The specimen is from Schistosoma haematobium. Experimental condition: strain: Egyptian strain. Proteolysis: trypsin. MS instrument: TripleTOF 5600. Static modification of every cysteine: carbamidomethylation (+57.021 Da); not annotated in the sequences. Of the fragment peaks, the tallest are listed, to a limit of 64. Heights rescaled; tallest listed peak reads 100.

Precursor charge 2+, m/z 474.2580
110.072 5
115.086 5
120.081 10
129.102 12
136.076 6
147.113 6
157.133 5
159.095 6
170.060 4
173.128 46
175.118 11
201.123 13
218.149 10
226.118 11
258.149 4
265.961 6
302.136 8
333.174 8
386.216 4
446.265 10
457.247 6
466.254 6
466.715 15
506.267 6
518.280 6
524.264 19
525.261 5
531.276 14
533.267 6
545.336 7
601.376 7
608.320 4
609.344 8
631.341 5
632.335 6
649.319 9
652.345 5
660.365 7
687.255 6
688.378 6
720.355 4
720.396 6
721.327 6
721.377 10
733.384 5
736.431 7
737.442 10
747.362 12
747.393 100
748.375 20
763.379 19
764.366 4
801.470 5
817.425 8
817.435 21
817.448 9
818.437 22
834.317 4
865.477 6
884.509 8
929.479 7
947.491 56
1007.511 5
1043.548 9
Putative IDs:
#1 SISDVLDAK	0.99
Elemental formula: C40H70N10O16; Calculated monoisotopic mass: 946.4971 Da; Mass error: +4.6 ppm; Intensity explained: 32%; Cleavages seen: 7 of 8; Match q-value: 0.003; Protein: Prefoldin subunit 5 (PFDN5_1, A0A095AXR0); Measured neutral mass: 946.501 Da
What each peak is:
mz,ion
129.102,y1-H2O
147.113,y1
173.128,a2
201.123,b2
218.149,y2
302.136,internal SDV
333.174,y3
446.265,y4
545.336,y5
660.365,y6
747.393,y7